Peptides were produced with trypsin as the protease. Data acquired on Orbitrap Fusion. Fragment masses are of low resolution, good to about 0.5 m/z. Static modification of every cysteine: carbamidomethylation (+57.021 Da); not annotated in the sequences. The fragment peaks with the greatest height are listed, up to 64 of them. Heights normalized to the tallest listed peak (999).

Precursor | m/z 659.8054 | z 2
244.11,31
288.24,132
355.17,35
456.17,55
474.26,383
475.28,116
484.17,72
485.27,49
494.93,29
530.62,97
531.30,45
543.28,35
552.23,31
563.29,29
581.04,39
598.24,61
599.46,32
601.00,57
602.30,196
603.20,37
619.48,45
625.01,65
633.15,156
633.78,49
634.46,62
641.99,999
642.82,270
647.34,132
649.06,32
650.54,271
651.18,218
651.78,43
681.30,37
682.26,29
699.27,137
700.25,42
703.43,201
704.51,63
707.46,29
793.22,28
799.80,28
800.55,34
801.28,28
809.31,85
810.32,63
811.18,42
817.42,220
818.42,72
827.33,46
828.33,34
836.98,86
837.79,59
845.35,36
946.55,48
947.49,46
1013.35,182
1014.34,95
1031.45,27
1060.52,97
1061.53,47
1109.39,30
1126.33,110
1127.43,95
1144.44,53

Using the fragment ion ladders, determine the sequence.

The precursor, m/z 659.8054 with charge state 2+, has neutral mass 1317.596 Da.

The y ladder begins at 19.018 (water plus a proton) and is read from the C-terminus:
y2 288.24: +269.22 = a gap (could be L/I + R, in either order)
y3 474.26: +186.02 = W
y4 602.30: +128.04 = K/Q
y5 703.43: +101.13 = T
y6 817.42: +113.99 = N
y7 946.55: +129.13 = E
y8 1060.52: +113.97 = N
Remainder from the last y ion to MH+: 258.08 = perhaps E + E

b series from the N-terminal end, starting value H+ (1.007):
b? 845.35: +844.34 = a gap of unknown composition
b? 1031.45: +186.10 = W
b? 1144.44: +112.99 = L/I
From: last b ion; to: whole peptide (MH+ - H2O); difference: 156.15 = R

Together the steps give {258.08}NENT(K/Q)WLR, with each open stretch written as its mass. Leu and Ile weigh the same, so both are written L.

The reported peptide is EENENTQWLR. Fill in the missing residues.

258.08: EE, 258.085 by calculation
Peptide mass: 1317.595 Da (calculated).

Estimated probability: 99%
Interpreted peaks:
288.24	y2
474.26	y3
602.30	y4
703.43	y5
817.42	y6
946.55	y7
1060.52	y8
530.62	y8^2+
845.35	b7
1031.45	b8
1144.44	b9
355.17	b3-18
484.17	b4-18
598.24	b5-18
699.27	b6-18
827.33	b7-18
1013.35	b8-18
475.28	y3 isotope
603.20	y4 isotope
704.51	y5 isotope
818.42	y6 isotope
1061.53	y8 isotope